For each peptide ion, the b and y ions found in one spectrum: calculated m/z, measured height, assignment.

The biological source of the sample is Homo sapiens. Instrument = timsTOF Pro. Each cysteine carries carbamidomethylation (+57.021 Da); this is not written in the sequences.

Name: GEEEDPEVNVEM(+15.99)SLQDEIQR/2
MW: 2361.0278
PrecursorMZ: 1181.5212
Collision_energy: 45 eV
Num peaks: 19
303.18 58 y2
416.26 90 y3
445.16 53 b4
545.30 49 y4
560.18 57 b5
660.33 35 y5
786.28 51 b7
788.39 100 y6
885.35 37 b8
901.47 50 y7
988.51 67 y8
999.39 26 b9
1098.46 57 b10
1135.54 51 y9
1227.50 54 b11
1264.58 37 y10
1363.65 13 y11
1374.54 11 b12
1477.70 40 y12

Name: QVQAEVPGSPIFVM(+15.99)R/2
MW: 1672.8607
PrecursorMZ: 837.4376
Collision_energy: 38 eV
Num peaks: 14
322.15 55 y2
356.19 34 b3
421.22 22 y3
427.23 39 b4
556.27 78 b5
568.29 54 y4
655.34 100 b6
752.39 16 b7
778.43 18 y6
809.42 31 b8
865.46 7 y7
1019.53 90 y9
1118.60 20 y10
1247.65 23 y11

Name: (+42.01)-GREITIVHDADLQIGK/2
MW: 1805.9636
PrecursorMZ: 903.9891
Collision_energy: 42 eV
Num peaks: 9
385.18 37 b3
498.27 100 b4
599.31 23 b5
712.40 30 b6
1063.55 4 b9
1095.58 39 y10
1208.66 30 y11
1309.71 15 y12
1422.80 9 y13

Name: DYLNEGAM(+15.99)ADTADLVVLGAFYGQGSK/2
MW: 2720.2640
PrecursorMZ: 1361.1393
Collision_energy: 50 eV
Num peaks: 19
291.17 91 y3
419.22 31 y4
476.25 62 y5
506.22 65 b4
635.27 28 b5
639.31 63 y6
763.33 13 b7
786.38 36 y7
857.42 13 y8
910.36 47 b8
914.44 100 y9
981.40 87 b9
1027.52 78 y10
1096.43 37 b10
1126.59 44 y11
1197.47 60 b11
1225.66 44 y12
1268.51 31 b12
1595.69 52 b15

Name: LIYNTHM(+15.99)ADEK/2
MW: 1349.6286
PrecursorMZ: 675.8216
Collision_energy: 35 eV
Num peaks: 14
227.18 100 b2
276.16 85 y2
390.24 13 b3
391.18 50 y3
462.22 73 y4
504.28 80 b4
609.25 49 y5
746.31 35 y6
847.36 13 y7
889.42 67 b7
961.40 51 y8
1075.49 35 b9
1124.47 30 y9
1237.55 34 y10

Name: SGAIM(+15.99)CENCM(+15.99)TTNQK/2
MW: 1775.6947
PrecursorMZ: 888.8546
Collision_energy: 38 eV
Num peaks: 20
216.10 33 b3
275.17 21 y2
329.18 18 b4
389.21 100 y3
476.22 23 b5
490.26 36 y4
591.31 22 y5
636.25 47 b6
738.35 51 y6
765.29 23 b7
879.33 24 b8
898.38 25 y7
1012.42 26 y8
1039.36 27 b9
1141.46 9 y9
1186.40 5 b10
1287.45 4 b11
1301.49 26 y10
1448.53 5 y11
1502.54 18 b13

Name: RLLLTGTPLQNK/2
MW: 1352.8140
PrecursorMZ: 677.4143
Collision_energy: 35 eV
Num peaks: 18
261.16 77 y2
270.19 14 b2
383.28 43 b3
389.21 89 y3
496.36 100 b4
502.30 18 y4
597.41 54 b5
599.35 32 y5
654.43 50 b6
700.40 29 y6
755.48 89 b7
757.42 27 y7
852.53 7 b8
858.47 14 y8
965.61 30 b9
971.55 23 y9
1093.67 37 b10
1207.72 12 b11